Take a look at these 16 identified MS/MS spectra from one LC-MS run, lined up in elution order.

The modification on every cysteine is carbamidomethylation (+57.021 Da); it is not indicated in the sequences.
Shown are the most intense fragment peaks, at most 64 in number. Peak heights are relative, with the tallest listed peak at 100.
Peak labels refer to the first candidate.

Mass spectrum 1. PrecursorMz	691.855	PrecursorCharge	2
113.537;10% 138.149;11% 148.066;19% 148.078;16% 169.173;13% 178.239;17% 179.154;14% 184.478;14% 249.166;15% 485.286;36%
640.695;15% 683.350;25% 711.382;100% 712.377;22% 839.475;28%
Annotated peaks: y4 = 485.29; precursor-17(2+) = 683.35; y6 = 711.38; y7 = 839.48
Peptide matches: {"TAENQKPEPNVR": "90%"}

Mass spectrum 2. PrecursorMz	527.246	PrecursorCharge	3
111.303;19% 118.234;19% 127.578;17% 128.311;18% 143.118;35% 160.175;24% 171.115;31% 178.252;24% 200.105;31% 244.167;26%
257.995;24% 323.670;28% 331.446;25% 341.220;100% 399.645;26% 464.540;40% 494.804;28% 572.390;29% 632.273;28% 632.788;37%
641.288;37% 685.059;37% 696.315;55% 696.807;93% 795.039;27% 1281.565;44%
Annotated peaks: a2 = 143.12; b2 = 171.12; internal AQ = 200.11; y2 = 244.17; y3 = 341.22; y11(2+) = 641.29; y12-18(2+) = 696.32; y12-17(2+) = 696.81; y11 = 1281.57
Peptide matches: {"VAQEEEEEHSAPPK": "90%"}

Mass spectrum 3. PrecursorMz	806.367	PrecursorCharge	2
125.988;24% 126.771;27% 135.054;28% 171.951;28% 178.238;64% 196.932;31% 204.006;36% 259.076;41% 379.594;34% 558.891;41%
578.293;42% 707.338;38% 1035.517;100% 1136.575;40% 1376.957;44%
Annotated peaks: b2-18 = 259.08; y5 = 578.29; y6 = 707.34; y9 = 1035.52; y10 = 1136.58
Peptide matches: {"EM[Oxidation]AQTSQIESTSQR": "90%"}

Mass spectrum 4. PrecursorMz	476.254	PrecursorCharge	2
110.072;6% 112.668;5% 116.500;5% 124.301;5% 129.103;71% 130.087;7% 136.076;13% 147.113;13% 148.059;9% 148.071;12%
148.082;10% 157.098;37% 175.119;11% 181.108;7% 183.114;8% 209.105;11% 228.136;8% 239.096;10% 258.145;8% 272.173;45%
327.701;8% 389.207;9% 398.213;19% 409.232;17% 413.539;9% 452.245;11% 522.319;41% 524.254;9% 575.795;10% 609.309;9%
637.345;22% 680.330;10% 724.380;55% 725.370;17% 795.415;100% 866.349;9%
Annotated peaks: imm H = 110.07; a2 = 129.10; b2 = 157.10; y1 = 175.12; b3 = 228.14; internal VAS = 258.15; y2 = 272.17; y7-18(2+) = 389.21; y7(2+) = 398.21; y3 = 409.23; y4 = 522.32; y5 = 637.35; b7 = 680.33; y6 = 724.38; y7 = 795.42
Peptide matches: {"GVASDLHPR": "99%"}

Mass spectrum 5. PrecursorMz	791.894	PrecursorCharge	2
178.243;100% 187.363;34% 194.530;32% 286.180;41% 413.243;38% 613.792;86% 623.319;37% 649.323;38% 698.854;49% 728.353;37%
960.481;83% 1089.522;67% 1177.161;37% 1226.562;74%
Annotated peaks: b3 = 286.18; y11(2+) = 613.79; b6 = 623.32; y12(2+) = 649.32; y13(2+) = 698.85; y9 = 960.48; y10 = 1089.52; y11 = 1226.56
Peptide matches: {"SVVAHETGEGIEQAR": "90%"}

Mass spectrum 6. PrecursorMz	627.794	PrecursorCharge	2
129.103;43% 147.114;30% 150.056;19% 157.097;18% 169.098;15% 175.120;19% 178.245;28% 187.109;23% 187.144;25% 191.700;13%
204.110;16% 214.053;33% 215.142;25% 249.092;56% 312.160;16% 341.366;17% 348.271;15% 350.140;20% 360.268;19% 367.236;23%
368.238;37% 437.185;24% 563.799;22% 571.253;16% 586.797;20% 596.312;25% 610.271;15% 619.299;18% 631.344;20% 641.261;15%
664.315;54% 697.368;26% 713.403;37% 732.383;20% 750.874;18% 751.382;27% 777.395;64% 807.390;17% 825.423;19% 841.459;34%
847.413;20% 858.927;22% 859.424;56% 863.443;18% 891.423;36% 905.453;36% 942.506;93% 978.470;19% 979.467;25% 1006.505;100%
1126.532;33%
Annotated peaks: y1 = 175.12; b2 = 249.09; b3 = 350.14; y3 = 437.19; y5 = 664.32; y6-64 = 713.40; y6 = 777.40; y7-64 = 841.46; y7 = 905.45; y8-64 = 942.51; y8 = 1006.51
Peptide matches: {"TM[Oxidation]TQLNIM[Oxidation]DR": "99%"}

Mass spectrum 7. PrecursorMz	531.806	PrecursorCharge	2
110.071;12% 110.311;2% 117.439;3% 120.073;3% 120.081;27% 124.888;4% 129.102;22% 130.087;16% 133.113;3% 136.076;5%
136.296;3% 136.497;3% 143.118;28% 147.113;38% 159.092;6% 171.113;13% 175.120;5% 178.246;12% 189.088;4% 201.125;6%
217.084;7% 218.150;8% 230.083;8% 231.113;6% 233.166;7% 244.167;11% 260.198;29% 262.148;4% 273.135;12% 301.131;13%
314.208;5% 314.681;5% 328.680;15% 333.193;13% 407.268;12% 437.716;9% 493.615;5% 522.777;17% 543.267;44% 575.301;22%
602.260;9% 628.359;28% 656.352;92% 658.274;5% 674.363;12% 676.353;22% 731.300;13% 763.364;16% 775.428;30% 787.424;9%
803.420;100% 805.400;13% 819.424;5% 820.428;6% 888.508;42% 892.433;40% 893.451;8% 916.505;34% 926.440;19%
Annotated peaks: imm F = 120.08; y1-18 = 129.10; y1-17 = 130.09; y1 = 147.11; y2 = 260.20; b7(2+) = 328.68; y3 = 407.27; b6 = 543.27; a7 = 628.36; b7 = 656.35; a8 = 775.43; b8 = 803.42; y9-18 = 888.51; b9 = 916.51
Peptide matches: {"RSGAGNIFIK": "90%"}

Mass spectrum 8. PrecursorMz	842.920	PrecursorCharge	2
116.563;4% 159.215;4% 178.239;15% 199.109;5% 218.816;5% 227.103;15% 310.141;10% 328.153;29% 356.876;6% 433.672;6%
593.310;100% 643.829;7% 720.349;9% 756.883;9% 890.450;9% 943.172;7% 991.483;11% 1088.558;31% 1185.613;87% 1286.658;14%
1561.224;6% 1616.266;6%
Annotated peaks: internal TP = 199.11; internal PE = 227.10; internal PET-18 = 310.14; internal PET = 328.15; y11(2+) = 593.31; y12(2+) = 643.83; y6 = 720.35; y14(2+) = 756.88; y8 = 890.45; y10 = 1088.56; y11 = 1185.61; y12 = 1286.66
Peptide matches: {"TAPETPPTGITCANVR": "90%"}

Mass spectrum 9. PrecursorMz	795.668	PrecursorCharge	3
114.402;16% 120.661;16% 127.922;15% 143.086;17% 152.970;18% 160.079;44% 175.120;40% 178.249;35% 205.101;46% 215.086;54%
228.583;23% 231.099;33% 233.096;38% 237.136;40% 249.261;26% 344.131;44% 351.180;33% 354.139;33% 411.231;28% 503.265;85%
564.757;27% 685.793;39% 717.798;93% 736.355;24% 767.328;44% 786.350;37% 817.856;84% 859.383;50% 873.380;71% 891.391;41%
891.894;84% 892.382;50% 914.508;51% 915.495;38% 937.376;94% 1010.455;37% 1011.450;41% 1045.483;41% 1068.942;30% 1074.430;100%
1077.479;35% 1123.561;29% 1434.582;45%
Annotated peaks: y1 = 175.12; a2 = 205.10; b2-18 = 215.09; internal TE = 231.10; b2 = 233.10; b3-18 = 344.13; y4 = 503.27; y12-64(2+) = 685.79; y12(2+) = 717.80; y13(2+) = 767.33; y14(2+) = 817.86; y8-64 = 873.38; y15(2+) = 891.39; y15(2+) 13C = 891.89; y8 = 937.38; y9 = 1074.43; y12 = 1434.58
Peptide matches: {"MTENQFTVSCLHGDM[Oxidation]DQAER": "90%"}

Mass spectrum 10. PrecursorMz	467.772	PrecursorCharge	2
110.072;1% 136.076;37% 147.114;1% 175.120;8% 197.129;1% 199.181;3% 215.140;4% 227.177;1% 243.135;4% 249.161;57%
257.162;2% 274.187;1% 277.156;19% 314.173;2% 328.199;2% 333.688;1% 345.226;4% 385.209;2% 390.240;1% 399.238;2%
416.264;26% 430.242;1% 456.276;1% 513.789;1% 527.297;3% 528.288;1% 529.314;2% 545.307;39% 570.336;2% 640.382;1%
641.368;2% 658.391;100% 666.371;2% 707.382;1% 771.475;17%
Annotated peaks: imm Y = 136.08; y1 = 175.12; internal LL-28 = 199.18; internal LE-28 = 215.14; internal LL = 227.18; internal LE = 243.14; a2 = 249.16; y2-17 = 257.16; y2 = 274.19; b2 = 277.16; internal LEA = 314.17; y3-17 = 328.20; y3 = 345.23; internal LEAA = 385.21; b3 = 390.24; y4-17 = 399.24; y4 = 416.26; y5-18 = 527.30; y5 = 545.31; y6-18 = 640.38; y6-17 = 641.37; y6 = 658.39; y7 = 771.48
Peptide matches: {"YLLEAAVR": "99%"}

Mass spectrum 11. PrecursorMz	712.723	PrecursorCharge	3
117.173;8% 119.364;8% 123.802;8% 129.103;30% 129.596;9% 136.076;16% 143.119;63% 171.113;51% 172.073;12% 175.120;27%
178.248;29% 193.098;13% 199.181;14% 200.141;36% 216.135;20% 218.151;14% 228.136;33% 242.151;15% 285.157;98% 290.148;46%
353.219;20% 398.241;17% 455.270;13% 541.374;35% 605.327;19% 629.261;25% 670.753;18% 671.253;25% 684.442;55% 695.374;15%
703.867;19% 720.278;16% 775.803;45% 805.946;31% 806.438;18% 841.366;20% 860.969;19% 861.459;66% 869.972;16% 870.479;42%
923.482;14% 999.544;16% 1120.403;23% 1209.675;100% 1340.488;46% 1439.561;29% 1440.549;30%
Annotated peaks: y1-18 = 129.10; a2 = 143.12; b2 = 171.11; y2-18 = 200.14; internal SK = 216.14; y2 = 218.15; internal LQ = 242.15; b3 = 285.16; b4 = 398.24; y5 = 541.37; y15(2+) = 805.95; y16-18(2+) = 860.97; y16-17(2+) = 861.46; y16(2+) = 869.97; y9 = 999.54; y11 = 1209.68
Peptide matches: {"AVNLQGESKPLEAEEPIIAK": "90%"}
Another precursor seems to contribute: AVGNLIQVGYDTCDHSDDR (3+, m/z 712.32): y1 = 175.12; b3 = 228.14; y2 = 290.15; y9 = 1120.40; y11 = 1340.49; y12 = 1439.56

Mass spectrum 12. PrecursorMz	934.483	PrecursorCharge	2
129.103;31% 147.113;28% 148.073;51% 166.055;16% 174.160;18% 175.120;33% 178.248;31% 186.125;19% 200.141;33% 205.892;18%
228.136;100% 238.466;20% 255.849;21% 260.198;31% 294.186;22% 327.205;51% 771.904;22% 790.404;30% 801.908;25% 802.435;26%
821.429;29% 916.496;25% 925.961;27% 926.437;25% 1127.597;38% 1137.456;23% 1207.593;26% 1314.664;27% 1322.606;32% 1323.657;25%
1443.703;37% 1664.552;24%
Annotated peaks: y1-18 = 129.10; y1 = 147.11; a2 = 200.14; b2 = 228.14; y2 = 260.20; b3 = 327.21; y7 = 790.40; precursor-17(2+) = 925.96; y10 = 1127.60; b11 = 1207.59
Peptide matches: {"INVVEDAHTVELCGALK": "90%"}

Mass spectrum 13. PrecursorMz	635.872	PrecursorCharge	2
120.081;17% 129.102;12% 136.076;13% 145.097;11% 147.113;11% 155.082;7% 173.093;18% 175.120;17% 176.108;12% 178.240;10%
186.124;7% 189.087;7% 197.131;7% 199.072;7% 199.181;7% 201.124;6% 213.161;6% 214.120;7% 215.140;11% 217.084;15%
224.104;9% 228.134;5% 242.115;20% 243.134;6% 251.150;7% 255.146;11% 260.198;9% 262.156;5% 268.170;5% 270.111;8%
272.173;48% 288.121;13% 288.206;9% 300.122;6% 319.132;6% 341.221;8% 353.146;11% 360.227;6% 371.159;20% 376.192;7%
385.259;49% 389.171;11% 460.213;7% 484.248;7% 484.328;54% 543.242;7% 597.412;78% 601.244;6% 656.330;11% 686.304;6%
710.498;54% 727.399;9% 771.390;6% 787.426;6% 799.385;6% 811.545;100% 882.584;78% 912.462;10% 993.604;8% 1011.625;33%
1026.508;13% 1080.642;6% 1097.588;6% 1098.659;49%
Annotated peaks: a2 = 145.10; b2-18 = 155.08; b2 = 173.09; y1 = 175.12; internal TS = 189.09; internal TL-18 = 197.13; internal SE-18 = 199.07; internal LV = 213.16; internal TL = 215.14; internal SE = 217.08; b3-18 = 242.12; y2-17 = 255.15; internal SEA-18 = 270.11; y2 = 272.17; internal SEA = 288.12; b4-18 = 371.16; y3 = 385.26; b4 = 389.17; y4 = 484.33; b6-18 = 543.24; y5 = 597.41; b7-18 = 656.33; y6 = 710.50; b8 = 787.43; y7 = 811.55; y8 = 882.58; y9 = 1011.63; y10-18 = 1080.64; y10 = 1098.66
Peptide matches: {"ATSEATLLVLPR": "99%"}

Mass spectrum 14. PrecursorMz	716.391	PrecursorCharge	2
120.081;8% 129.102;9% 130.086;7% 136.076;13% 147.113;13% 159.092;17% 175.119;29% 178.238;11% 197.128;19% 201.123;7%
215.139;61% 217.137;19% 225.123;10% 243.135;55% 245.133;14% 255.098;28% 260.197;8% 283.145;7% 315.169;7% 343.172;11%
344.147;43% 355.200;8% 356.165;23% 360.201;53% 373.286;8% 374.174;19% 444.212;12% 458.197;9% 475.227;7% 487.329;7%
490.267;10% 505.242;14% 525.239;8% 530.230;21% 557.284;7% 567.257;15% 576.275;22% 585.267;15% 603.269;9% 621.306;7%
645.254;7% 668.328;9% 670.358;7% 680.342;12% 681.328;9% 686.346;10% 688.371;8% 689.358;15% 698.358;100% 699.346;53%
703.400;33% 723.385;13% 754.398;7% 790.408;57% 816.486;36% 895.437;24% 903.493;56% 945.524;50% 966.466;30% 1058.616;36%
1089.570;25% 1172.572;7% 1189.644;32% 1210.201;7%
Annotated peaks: y1-18 = 129.10; y1-17 = 130.09; y1 = 147.11; a2 = 215.14; b2-18 = 225.12; b2 = 243.14; y2 = 260.20; b3-18 = 356.17; y3 = 373.29; b3 = 374.17; internal LSEN = 444.21; y4 = 487.33; y6 = 703.40; y7 = 816.49; y8 = 945.52; y9 = 1058.62; b10 = 1172.57; y10 = 1189.64
Peptide matches: {"ELMLELSENLLK": "99%"}

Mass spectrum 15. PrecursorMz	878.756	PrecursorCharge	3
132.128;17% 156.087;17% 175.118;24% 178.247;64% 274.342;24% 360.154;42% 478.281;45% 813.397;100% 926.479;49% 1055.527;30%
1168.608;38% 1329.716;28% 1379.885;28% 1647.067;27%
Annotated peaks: y1 = 175.12; y4 = 478.28; y7 = 813.40; y8 = 926.48; y9 = 1055.53; y10 = 1168.61
Peptide matches: {"MNAYAQIVPFDSELEIGYDGVFR": "90%"}

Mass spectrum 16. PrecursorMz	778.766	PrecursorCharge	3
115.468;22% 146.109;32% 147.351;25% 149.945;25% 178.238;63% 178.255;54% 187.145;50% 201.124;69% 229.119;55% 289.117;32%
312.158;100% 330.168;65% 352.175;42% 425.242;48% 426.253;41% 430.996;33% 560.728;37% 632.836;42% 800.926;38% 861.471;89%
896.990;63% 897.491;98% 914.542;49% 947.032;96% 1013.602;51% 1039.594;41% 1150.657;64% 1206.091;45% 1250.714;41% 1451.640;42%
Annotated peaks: a2 = 201.12; b2 = 229.12; b3-18 = 312.16; b3 = 330.17; b4-18 = 425.24; y16(2+) = 861.47; y17(2+) = 896.99; y17(2+) 13C = 897.49; y9 = 914.54; y10 = 1013.60; y11 = 1150.66
Peptide matches: {"DLTLVAWGTQVHVALEAAQLAK": "90%"}

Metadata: The sample originates from Caenorhabditis elegans. Sample conditions: material: whole body; genotype: wild type; treatment: Pseudomonas lurida MYb11; time: 12 h post L4 (young adult); medium: peptone-free medium plates. Proteolytic enzyme: trypsin. Acquired on Orbitrap Fusion Lumos with HCD.